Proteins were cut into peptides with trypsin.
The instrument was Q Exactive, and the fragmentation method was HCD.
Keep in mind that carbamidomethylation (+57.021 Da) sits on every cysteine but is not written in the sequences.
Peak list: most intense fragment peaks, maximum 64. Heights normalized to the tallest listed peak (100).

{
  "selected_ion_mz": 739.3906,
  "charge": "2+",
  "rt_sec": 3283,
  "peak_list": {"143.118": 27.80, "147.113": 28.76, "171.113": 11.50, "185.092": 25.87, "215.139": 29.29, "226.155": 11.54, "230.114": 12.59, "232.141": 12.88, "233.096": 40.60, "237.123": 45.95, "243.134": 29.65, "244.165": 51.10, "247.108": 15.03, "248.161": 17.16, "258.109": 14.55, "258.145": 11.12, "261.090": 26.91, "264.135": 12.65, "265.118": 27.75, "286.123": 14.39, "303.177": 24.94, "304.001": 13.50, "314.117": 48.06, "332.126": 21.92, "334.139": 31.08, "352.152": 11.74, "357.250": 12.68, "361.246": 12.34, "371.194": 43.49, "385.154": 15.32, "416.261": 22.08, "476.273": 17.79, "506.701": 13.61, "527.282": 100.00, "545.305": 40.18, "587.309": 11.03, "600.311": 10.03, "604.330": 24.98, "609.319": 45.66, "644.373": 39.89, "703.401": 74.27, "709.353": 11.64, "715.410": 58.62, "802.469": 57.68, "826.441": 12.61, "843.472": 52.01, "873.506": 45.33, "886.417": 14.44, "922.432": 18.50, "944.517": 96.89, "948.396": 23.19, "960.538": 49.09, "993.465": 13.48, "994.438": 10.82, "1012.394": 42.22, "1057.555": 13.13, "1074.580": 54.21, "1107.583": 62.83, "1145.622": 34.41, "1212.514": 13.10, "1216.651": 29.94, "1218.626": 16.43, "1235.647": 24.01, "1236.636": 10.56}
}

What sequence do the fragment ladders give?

A precursor at m/z 739.3906 with charge 2+ means a neutral mass of 1476.767 Da.

y series read C-terminus first; origin at water plus a proton (19.018):
y2 232.141: +213.123 = a gap consistent with G + R, or N + V
y3 303.177: +71.036 = A
y4 416.261: +113.084 = L/I
y5 545.305: +129.044 = E
y6 644.373: +99.068 = V
y7 715.410: +71.037 = A
y8 843.472: +128.062 = Q
y9 944.517: +101.045 = T
y10 1107.583: +163.066 = Y
y11 1235.647: +128.064 = Q
What is left from the last y ion to MH+: 242.13 = a gap consistent with E + L/I, or K + N

b series from the N-terminal end, starting value H+ (1.007):
b2 243.134: +242.127 = a gap consistent with E + L/I, or K + N
b3 371.194: +128.060 = Q

Together the steps give {242.127}QYTQAVELA{213.123}, with each open stretch written as its mass. Mass does not tell L from I, so L stands for either.

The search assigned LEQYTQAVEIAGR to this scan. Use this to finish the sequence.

The gap of 242.127 is LE, calculated 242.127.
The gap of 213.123 is GR, calculated 213.123.
Total: 1476.757 Da calculated, 1476.767 Da from the precursor.

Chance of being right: 90%
Matched peaks: y2 232.141 | y3 303.177 | y4 416.261 | y5 545.305 | y6 644.373 | y7 715.410 | y8 843.472 | y9 944.517 | y10 1107.583 | y11 1235.647 | b2 243.134 | b3 371.194 | y8-NH3 826.441 | y11-NH3 1218.626 | y11-H2O^2+ 609.319 | a2 215.139
Likely interfering peptide: EMAANSAVVQDITK/2 at m/z 738.87, with y1 147.113 | y2 248.161 | b2 261.090 | b3 332.126 | y3 361.246 | y4 476.273 | y5 604.330 | y6 703.401 | y7 802.469 | y8 873.506 | y9 960.538 | y10 1074.580 | y11 1145.622 | y12 1216.651